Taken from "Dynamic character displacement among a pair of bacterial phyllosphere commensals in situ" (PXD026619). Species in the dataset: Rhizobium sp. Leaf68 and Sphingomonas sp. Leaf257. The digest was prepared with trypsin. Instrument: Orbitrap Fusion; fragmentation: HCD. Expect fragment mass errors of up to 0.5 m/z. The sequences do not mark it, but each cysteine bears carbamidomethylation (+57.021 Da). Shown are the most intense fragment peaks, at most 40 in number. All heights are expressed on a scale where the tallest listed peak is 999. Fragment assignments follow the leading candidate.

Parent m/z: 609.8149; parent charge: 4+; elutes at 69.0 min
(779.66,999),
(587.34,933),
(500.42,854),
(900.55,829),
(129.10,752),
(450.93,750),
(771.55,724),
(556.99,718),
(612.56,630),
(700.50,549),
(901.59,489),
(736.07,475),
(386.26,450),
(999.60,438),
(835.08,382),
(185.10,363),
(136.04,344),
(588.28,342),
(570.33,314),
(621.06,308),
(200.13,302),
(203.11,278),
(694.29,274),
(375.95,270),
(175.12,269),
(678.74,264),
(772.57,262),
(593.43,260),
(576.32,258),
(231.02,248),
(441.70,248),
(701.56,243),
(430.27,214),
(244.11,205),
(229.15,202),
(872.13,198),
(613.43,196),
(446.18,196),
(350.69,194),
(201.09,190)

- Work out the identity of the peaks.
  immonium Y = 136.04, y(1) = 175.12, b(2) = 200.13, y(6) 2+ = 350.69, y(7) 2+ = 386.26, b(4) = 430.27, y(8) 2+ = 450.93, y(9) 2+ = 500.42, y(5) = 587.34, y(5) isotope = 588.28, b(5) = 593.43, y(11) 2+ = 621.06, y(12) 2+ = 678.74, b(6) = 694.29, y(6) = 700.50, y(6) isotope = 701.56, y(13) 2+ = 736.07, y(7) = 771.55, y(7) isotope = 772.57, y(14) 2+ = 779.66, y(16) 2+ = 872.13, y(8) = 900.55, y(8) isotope = 901.59, y(9) = 999.60

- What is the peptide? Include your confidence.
  AKTEYTGQSDDQLVEALGNLKR
Confidence: near certain

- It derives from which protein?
  Large ribosomal subunit protein uL29 (rpmC, A0A147J9P6, Sphingomonas sanguinis), residues 2 to 23.